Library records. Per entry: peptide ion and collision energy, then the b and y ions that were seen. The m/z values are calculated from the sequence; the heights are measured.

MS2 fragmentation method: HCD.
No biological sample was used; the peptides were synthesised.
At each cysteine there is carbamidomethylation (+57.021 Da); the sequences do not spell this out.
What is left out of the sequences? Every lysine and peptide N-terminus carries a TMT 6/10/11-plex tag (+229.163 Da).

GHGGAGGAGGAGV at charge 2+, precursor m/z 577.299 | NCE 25
175.108 7% (y2)
246.145 5% (y3)
360.188 8% (y5)
362.190 6% (b7 2+)
397.709 11% (b8 2+)
424.251 5% (b2)
426.220 16% (b9 2+)
431.225 2% (y6)
454.730 83% (b10 2+)
488.246 3% (y7)
490.249 100% (b11 2+)
518.760 67% (b12 2+)
545.268 3% (y8)
609.331 6% (b5)
666.352 3% (b6)
723.374 4% (b7)
730.348 3% (y11)
794.411 13% (b8)
851.432 5% (b9)
908.454 5% (b10)
979.491 5% (b11)

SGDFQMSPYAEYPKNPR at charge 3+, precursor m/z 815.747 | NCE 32
272.172 26% (y2)
317.202 10% (b1)
386.215 12% (y3)
420.766 31% (y5 2+)
489.251 100% (b3)
502.298 85% (y6 2+)
566.819 10% (y7 2+)
602.338 14% (y8 2+)
636.319 29% (b4)
732.396 72% (y10 2+)
764.378 66% (b5)
775.912 35% (y11 2+)
840.525 48% (y5)
895.418 31% (b6)
905.461 6% (y13 2+)
978.996 43% (y14 2+)
982.450 49% (b7)
1003.589 19% (y6)
1087.535 11% (b15 2+)
1132.631 9% (y7)
1203.668 9% (y8)
1442.646 10% (b11)
1463.784 10% (y10)

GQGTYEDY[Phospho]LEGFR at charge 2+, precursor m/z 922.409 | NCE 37
175.119 67% (y1)
287.192 41% (b1)
322.187 15% (y2)
379.209 100% (y3)
415.250 37% (b2)
472.272 22% (b3)
508.251 14% (y4)
573.319 35% (b4)
621.336 9% (y5)
736.383 23% (b5)
864.365 57% (y6)
865.425 31% (b6)
979.392 16% (y7)
980.452 79% (b7)
1223.482 18% (b8)
1271.498 9% (y9)
1336.566 5% (b9)
1429.567 9% (y11)
1465.609 7% (b10)
1522.630 5% (b11)
1669.698 11% (b12)

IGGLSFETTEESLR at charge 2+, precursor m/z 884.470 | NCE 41
175.119 100% (y1)
288.203 17% (y2)
343.254 51% (b1)
375.235 59% (y3)
400.276 26% (b2)
457.297 42% (b3)
504.278 39% (y4)
570.381 31% (b4)
633.320 9% (y5)
657.413 42% (b5)
734.368 9% (y6)
804.482 22% (b6)
835.416 21% (y7)
933.524 22% (b7)
964.458 4% (y8)
1034.572 7% (b8)
1111.527 5% (y9)
1135.620 2% (b9)
1198.559 9% (y10)
1264.662 4% (b10)
1311.643 2% (y11)
1368.664 3% (y12)
1393.705 1% (b11)
1425.686 13% (y13)
1593.821 1% (b13)

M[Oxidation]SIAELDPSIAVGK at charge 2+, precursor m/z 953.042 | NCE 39
376.276 44% (y1)
377.206 9% (b1)
433.297 71% (y2)
464.238 11% (b2)
532.366 33% (y3)
577.322 7% (b3)
603.403 39% (y4)
648.359 5% (b4)
716.487 10% (y5)
777.401 9% (b5)
803.519 6% (y6)
890.485 3% (b6)
900.572 100% (y7)
1005.512 11% (b7)
1015.599 9% (y8)
1128.683 4% (y9)
1189.597 2% (b9)
1257.725 3% (y10)
1328.762 3% (y11)
1441.846 2% (y12)

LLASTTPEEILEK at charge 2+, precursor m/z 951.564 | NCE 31
343.254 67% (b1)
376.276 50% (y1)
456.338 62% (b2)
505.318 29% (y2)
527.375 60% (b3)
543.816 1% (y7 2+)
614.407 35% (b4)
618.402 29% (y3)
715.455 32% (b5)
731.486 21% (y4)
816.503 73% (b6)
860.529 14% (y5)
989.572 3% (y6)
1042.598 9% (b8)
1086.624 100% (y7)
1171.641 16% (b9)
1187.672 27% (y8)
1284.725 14% (b10)
1288.720 20% (y9)
1375.752 42% (y10)
1397.809 11% (b11)
1446.789 35% (y11)
1526.852 17% (b12)
1559.873 31% (y12)

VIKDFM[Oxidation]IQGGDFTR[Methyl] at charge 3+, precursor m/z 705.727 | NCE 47
189.135 63% (y1)
290.182 7% (y2)
329.239 58% (b1)
400.294 7% (b3 2+)
437.251 56% (y3)
442.323 24% (b2)
457.807 100% (b4 2+)
531.342 25% (b5 2+)
552.278 3% (y4)
604.859 4% (b6 2+)
609.299 4% (y5)
666.321 13% (y6)
794.379 6% (y7)
907.463 6% (y8)
914.608 5% (b4)
1061.676 2% (b5)

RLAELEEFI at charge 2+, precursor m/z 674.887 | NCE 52
132.102 22% (y1)
279.170 11% (y2)
350.221 100% (b4 2+)
386.271 43% (b1)
406.763 13% (b5 2+)
471.285 14% (b6 2+)
499.355 9% (b2)
570.393 18% (b3)
699.435 67% (b4)
812.519 11% (b5)
941.562 10% (b6)

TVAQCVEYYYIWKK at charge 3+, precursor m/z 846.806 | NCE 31
331.218 32% (b1)
367.270 11% (y2 2+)
376.276 65% (y1)
430.286 37% (b2)
460.310 52% (y3 2+)
501.323 31% (b3)
516.852 38% (y4 2+)
598.384 41% (y5 2+)
629.382 37% (b4)
679.915 30% (y6 2+)
733.534 42% (y2)
761.447 49% (y7 2+)
789.413 37% (b5)
825.968 19% (y8 2+)
875.503 12% (y9 2+)
888.481 31% (b6)
919.613 100% (y3)
955.518 32% (y10 2+)
1017.524 86% (b7)
1019.547 32% (y11 2+)
1032.697 49% (y4)
1055.066 44% (y12 2+)
1082.071 43% (b13 2+)
1104.600 29% (y13 2+)
1180.587 52% (b8)
1195.760 44% (y5)
1343.650 36% (b9)
1358.824 27% (y6)
1506.714 20% (b10)
1521.887 13% (y7)
1619.798 12% (b11)
1650.930 10% (y8)